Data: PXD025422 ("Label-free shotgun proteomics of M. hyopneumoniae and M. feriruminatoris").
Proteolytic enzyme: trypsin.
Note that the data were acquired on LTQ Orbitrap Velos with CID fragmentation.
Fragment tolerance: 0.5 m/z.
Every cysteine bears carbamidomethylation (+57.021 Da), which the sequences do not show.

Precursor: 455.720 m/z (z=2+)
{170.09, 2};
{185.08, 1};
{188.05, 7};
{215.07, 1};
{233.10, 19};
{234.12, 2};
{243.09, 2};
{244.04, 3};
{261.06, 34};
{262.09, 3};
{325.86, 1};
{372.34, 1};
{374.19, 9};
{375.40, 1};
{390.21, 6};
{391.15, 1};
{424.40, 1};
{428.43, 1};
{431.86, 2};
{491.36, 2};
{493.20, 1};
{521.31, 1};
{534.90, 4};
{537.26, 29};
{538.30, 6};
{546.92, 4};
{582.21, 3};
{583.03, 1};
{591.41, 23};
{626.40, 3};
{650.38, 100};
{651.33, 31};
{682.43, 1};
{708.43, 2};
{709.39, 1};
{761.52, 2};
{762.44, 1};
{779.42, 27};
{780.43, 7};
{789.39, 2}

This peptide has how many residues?
Residue count: 7.

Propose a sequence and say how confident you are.
MELFNEK
Estimated probability: 98%

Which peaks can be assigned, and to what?
| m/z | ion |
|---|---|
| 390.21 | y3 |
| 537.26 | y4 |
| 650.38 | y5 |
| 779.42 | y6 |
| 261.06 | b2 |
| 374.19 | b3 |
| 761.52 | y6-H2O |
| 244.04 | b2-NH3 |
| 233.10 | a2 |
| 391.15 | y3 isotope |
| 538.30 | y4 isotope |
| 651.33 | y5 isotope |
| 780.43 | y6 isotope |

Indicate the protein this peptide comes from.
Ascorbate-specific PTS system EIIA component (mhp573, Q5ZZY4, Mesomycoplasma hyopneumoniae), residues 1 to 7.